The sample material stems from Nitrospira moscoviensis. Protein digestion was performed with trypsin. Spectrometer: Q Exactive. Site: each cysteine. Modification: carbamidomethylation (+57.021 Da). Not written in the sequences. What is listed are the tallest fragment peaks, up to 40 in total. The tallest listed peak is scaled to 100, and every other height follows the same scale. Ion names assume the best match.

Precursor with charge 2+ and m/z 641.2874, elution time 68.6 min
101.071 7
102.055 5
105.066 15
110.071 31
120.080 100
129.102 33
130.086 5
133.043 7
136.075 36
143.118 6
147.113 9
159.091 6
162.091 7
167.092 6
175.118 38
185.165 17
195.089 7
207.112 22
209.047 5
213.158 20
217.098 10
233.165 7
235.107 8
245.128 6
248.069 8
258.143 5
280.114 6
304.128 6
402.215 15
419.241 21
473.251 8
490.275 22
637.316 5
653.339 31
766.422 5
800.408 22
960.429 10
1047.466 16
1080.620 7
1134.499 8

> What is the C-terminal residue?
R (arginine).

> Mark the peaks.
- 175.118: y_1
- 419.241: y_3
- 490.275: y_4
- 653.339: y_5
- 800.408: y_6
- 960.429: y_7
- 1047.466: y_8
- 1134.499: y_9
- 235.107: b_2
- 402.215: y_3-NH3
- 473.251: y_4-NH3
- 217.098: b_2-H2O
- 304.128: b_3-H2O
- 207.112: a_2
- 245.128: internal-PF
- 248.069: internal-SC
- 120.080: immonium F
- 133.043: immonium C(cam)
- 136.075: immonium Y

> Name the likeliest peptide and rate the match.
{"FSSCFYAPFR": "very strong, 99%"}

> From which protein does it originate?
Delta-aminolevulinic acid dehydratase (hemB, A0A0K2GB49), residues 196 to 205.

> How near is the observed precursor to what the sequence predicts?
Referenced to the computed m/z of 641.2897, the error is -3.6 ppm.

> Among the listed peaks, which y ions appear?
y1, y3, y4, y5, y6, y7, y8 and y9.